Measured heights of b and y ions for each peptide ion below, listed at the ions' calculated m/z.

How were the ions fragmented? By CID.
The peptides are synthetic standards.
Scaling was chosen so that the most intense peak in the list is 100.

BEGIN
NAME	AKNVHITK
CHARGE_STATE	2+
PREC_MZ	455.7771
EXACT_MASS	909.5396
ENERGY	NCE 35
1) 147.11=7 [y1]
2) 200.14=21 [b2]
3) 207.13=1 [b4^2]
4) 248.16=14 [y2]
5) 299.19=2 [y5^2]
6) 314.18=15 [b3]
7) 332.20=1 [b6^2]
8) 356.21=3 [y6^2]
9) 361.24=13 [y3]
10) 382.72=5 [b7^2]
11) 413.25=13 [b4]
12) 420.26=15 [y7^2]
13) 498.30=26 [y4]
14) 550.31=12 [b5]
15) 597.37=38 [y5]
16) 663.39=29 [b6]
17) 711.41=100 [y6]
18) 764.44=24 [b7]
19) 839.51=1 [y7]
END

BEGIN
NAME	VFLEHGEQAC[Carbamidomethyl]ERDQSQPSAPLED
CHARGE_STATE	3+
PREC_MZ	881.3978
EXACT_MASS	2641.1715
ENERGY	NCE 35
1) 263.09=1 [y2]
2) 342.18=1 [b6^2]
3) 360.23=1 [b3]
4) 376.17=1 [y3]
5) 473.22=21 [y4]
6) 489.27=1 [b4]
7) 506.25=1 [b9^2]
8) 544.26=3 [y5]
9) 586.26=1 [b10^2]
10) 626.33=1 [b5]
11) 631.29=1 [y6]
12) 650.78=1 [b11^2]
13) 671.82=1 [y12^2]
14) 683.35=1 [b6]
15) 728.35=41 [y7]
16) 736.34=1 [y13^2]
17) 786.35=2 [b13^2]
18) 812.39=1 [b7]
19) 816.35=1 [y14^2]
20) 850.38=7 [b14^2]
21) 856.40=2 [y8]
22) 915.90=1 [y16^2]
23) 940.45=1 [b8]
24) 943.44=2 [y9]
25) 957.92=100 [b16^2]
26) 980.42=1 [y17^2]
27) 1006.45=2 [b17^2]
28) 1008.93=1 [y18^2]
29) 1011.49=1 [b9]
30) 1071.50=1 [y10]
31) 1077.46=3 [y19^2]
32) 1134.01=1 [b20^2]
33) 1141.98=1 [y20^2]
34) 1171.52=1 [b10]
35) 1186.52=1 [y11]
36) 1198.52=1 [y21^2]
37) 1255.07=1 [b22^2]
38) 1300.56=1 [b11]
39) 1342.62=1 [y12]
40) 1456.66=1 [b12]
41) 1471.67=1 [y13]
END

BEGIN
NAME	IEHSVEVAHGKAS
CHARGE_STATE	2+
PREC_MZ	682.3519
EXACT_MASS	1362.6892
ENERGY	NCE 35
1) 243.13=2 [b2]
2) 305.18=4 [y3]
3) 362.20=12 [y4]
4) 380.19=15 [b3]
5) 449.24=3 [y9^2]
6) 467.22=7 [b4]
7) 499.26=25 [y5]
8) 501.75=3 [b9^2]
9) 530.26=5 [b10^2]
10) 561.29=100 [y11^2]
11) 566.29=12 [b5]
12) 570.30=14 [y6]
13) 594.31=74 [b11^2]
14) 625.81=10 [y12^2]
15) 629.83=95 [b12^2]
16) 669.37=9 [y7]
17) 695.34=8 [b6]
18) 794.40=15 [b7]
19) 798.41=18 [y8]
20) 865.44=14 [b8]
21) 897.48=17 [y9]
22) 984.51=34 [y10]
23) 1002.50=21 [b9]
24) 1059.52=3 [b10]
25) 1121.57=5 [y11]
26) 1187.62=1 [b11]
END

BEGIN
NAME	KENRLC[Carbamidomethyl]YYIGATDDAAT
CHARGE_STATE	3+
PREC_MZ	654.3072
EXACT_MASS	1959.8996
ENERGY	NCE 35
1) 191.10=1 [y2]
2) 258.14=1 [b2]
3) 262.14=1 [y3]
4) 264.65=1 [b4^2]
5) 321.19=1 [b5^2]
6) 372.19=1 [b3]
7) 377.17=1 [y4]
8) 401.21=1 [b6^2]
9) 482.74=2 [b7^2]
10) 492.19=1 [y5]
11) 528.29=1 [b4]
12) 564.27=10 [b8^2]
13) 593.24=4 [y6]
14) 620.81=28 [b9^2]
15) 641.37=2 [b5]
16) 664.28=1 [y7]
17) 684.84=13 [b11^2]
18) 721.30=1 [y8]
19) 735.36=6 [b12^2]
20) 792.88=8 [b13^2]
21) 795.37=1 [y14^2]
22) 801.40=1 [b6]
23) 834.38=1 [y9]
24) 850.39=29 [b14^2]
25) 852.39=1 [y15^2]
26) 885.91=75 [b15^2]
27) 916.91=2 [y16^2]
28) 921.43=100 [b16^2]
29) 964.47=1 [b7]
30) 997.45=1 [y10]
31) 1127.53=1 [b8]
32) 1160.51=1 [y11]
33) 1240.61=1 [b9]
34) 1297.64=1 [b10]
35) 1320.54=1 [y12]
36) 1368.67=1 [b11]
37) 1433.63=1 [y13]
END

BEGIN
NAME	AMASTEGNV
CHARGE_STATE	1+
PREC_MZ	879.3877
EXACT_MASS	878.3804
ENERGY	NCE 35
1) 274.12=2 [b3]
2) 289.15=3 [y3]
3) 361.15=3 [b4]
4) 418.19=19 [y4]
5) 462.20=11 [b5]
6) 519.24=30 [y5]
7) 591.24=60 [b6]
8) 606.27=58 [y6]
9) 648.27=28 [b7]
10) 677.31=71 [y7]
11) 762.31=100 [b8]
12) 808.35=23 [y8]
END

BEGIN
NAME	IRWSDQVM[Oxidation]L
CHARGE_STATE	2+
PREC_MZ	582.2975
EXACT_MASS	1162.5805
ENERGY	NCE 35
1) 270.19=4 [b2]
2) 279.14=19 [y2]
3) 378.21=6 [y3]
4) 393.70=1 [b6^2]
5) 443.23=5 [b7^2]
6) 456.27=2 [b3]
7) 506.26=3 [y4]
8) 516.75=100 [b8^2]
9) 525.76=2 [y8^2]
10) 543.30=4 [b4]
11) 621.29=2 [y5]
12) 658.33=5 [b5]
13) 708.32=1 [y6]
14) 786.39=8 [b6]
15) 885.46=37 [b7]
16) 894.40=7 [y7]
17) 1032.49=3 [b8]
18) 1050.50=1 [y8]
END

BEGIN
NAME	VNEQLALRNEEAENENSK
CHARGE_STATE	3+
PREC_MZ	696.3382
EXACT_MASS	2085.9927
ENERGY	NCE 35
1) 214.12=5 [b2]
2) 234.14=2 [y2]
3) 239.12=1 [y4^2]
4) 296.14=1 [y5^2]
5) 343.16=8 [b3]
6) 348.19=4 [y3]
7) 396.18=1 [y7^2]
8) 462.77=12 [b8^2]
9) 471.22=6 [b4]
10) 477.23=5 [y4]
11) 519.79=7 [b9^2]
12) 525.22=2 [y9^2]
13) 582.24=6 [y10^2]
14) 584.30=49 [b5]
15) 584.31=49 [b10^2]
16) 591.27=21 [y5]
17) 648.83=41 [b11^2]
18) 655.34=9 [b6]
19) 660.29=63 [y11^2]
20) 684.35=29 [b12^2]
21) 716.84=43 [y12^2]
22) 720.32=25 [y6]
23) 748.87=7 [b13^2]
24) 752.36=87 [y13^2]
25) 768.43=11 [b7]
26) 791.35=44 [y7]
27) 805.89=6 [b14^2]
28) 808.90=59 [y14^2]
29) 870.41=6 [b15^2]
30) 872.93=53 [y15^2]
31) 920.40=35 [y8]
32) 924.53=8 [b8]
33) 927.43=5 [b16^2]
34) 937.45=100 [y16^2]
35) 970.95=7 [b17^2]
36) 994.47=25 [y17^2]
37) 1038.57=2 [b9]
38) 1049.44=6 [y9]
39) 1163.48=10 [y10]
40) 1167.61=2 [b10]
41) 1296.65=2 [b11]
42) 1319.58=1 [y11]
43) 1367.69=1 [b12]
44) 1496.73=1 [b13]
END

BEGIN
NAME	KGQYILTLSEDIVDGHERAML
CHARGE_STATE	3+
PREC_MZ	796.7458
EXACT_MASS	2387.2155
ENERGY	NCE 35
1) 239.13=1 [b4^2]
2) 263.14=2 [y2]
3) 310.17=1 [y5^2]
4) 314.18=3 [b3]
5) 334.18=1 [y3]
6) 378.69=15 [y6^2]
7) 407.21=20 [y7^2]
8) 459.28=3 [b8^2]
9) 464.72=13 [y8^2]
10) 477.25=9 [b4]
11) 490.28=17 [y4]
12) 514.25=18 [y9^2]
13) 567.31=12 [b10^2]
14) 570.80=25 [y10^2]
15) 590.33=20 [b5]
16) 619.32=32 [y5]
17) 624.83=12 [b11^2]
18) 628.31=16 [y11^2]
19) 681.37=32 [b12^2]
20) 692.83=13 [y12^2]
21) 703.41=45 [b6]
22) 730.90=100 [b13^2]
23) 736.35=19 [y13^2]
24) 756.38=22 [y6]
25) 804.46=7 [b7]
26) 813.40=50 [y7]
27) 816.93=4 [b15^2]
28) 843.41=24 [y15^2]
29) 885.46=17 [b16^2]
30) 899.95=14 [y16^2]
31) 917.55=23 [b8]
32) 928.43=57 [y8]
33) 949.98=14 [b17^2]
34) 956.50=24 [y17^2]
35) 1004.58=10 [b9]
36) 1027.50=62 [y9]
37) 1038.03=21 [y18^2]
38) 1063.55=34 [b19^2]
39) 1129.07=48 [b20^2]
40) 1130.57=68 [y20^2]
41) 1133.62=10 [b10]
42) 1140.58=11 [y10]
43) 1248.65=46 [b11]
44) 1255.61=5 [y11]
45) 1361.73=13 [b12]
46) 1384.65=2 [y12]
47) 1460.80=4 [b13]
48) 1471.68=3 [y13]
49) 1575.83=4 [b14]
50) 1584.77=1 [y14]
51) 1632.85=1 [b15]
52) 1685.82=2 [y15]
53) 1798.90=1 [y16]
END

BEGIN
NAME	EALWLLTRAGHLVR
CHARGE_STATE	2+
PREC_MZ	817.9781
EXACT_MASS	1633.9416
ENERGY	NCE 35
1) 274.19=4 [y2]
2) 314.17=8 [b3]
3) 387.27=7 [y3]
4) 455.27=7 [y8^2]
5) 492.29=1 [b8^2]
6) 500.25=12 [b4]
7) 511.81=3 [y9^2]
8) 524.33=12 [y4]
9) 556.32=1 [b10^2]
10) 568.36=12 [y10^2]
11) 581.35=21 [y5]
12) 613.33=15 [b5]
13) 624.85=32 [b11^2]
14) 652.39=53 [y6]
15) 661.40=12 [y11^2]
16) 681.39=24 [b12^2]
17) 717.94=10 [y12^2]
18) 726.42=7 [b6]
19) 730.92=14 [b13^2]
20) 753.46=100 [y13^2]
21) 827.47=2 [b7]
22) 909.54=6 [y8]
23) 983.57=21 [b8]
24) 1022.62=5 [y9]
25) 1054.60=8 [b9]
26) 1111.63=18 [b10]
27) 1135.71=3 [y10]
28) 1248.68=11 [b11]
29) 1321.79=1 [y11]
30) 1361.77=8 [b12]
31) 1434.87=6 [y12]
32) 1460.84=45 [b13]
33) 1505.91=1 [y13]
END

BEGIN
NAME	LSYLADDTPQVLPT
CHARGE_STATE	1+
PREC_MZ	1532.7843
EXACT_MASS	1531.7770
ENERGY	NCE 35
1) 477.27=1 [b4]
2) 548.31=1 [b5]
3) 557.33=1 [y5]
4) 654.38=13 [y6]
5) 663.33=1 [b6]
6) 755.43=3 [y7]
7) 778.36=1 [b7]
8) 870.46=1 [y8]
9) 879.41=6 [b8]
10) 976.46=1 [b9]
11) 985.48=3 [y9]
12) 1056.52=1 [y10]
13) 1104.52=3 [b10]
14) 1169.60=2 [y11]
15) 1203.59=41 [b11]
16) 1316.67=100 [b12]
17) 1332.67=1 [y12]
18) 1413.73=3 [b13]
19) 1419.70=1 [y13]
END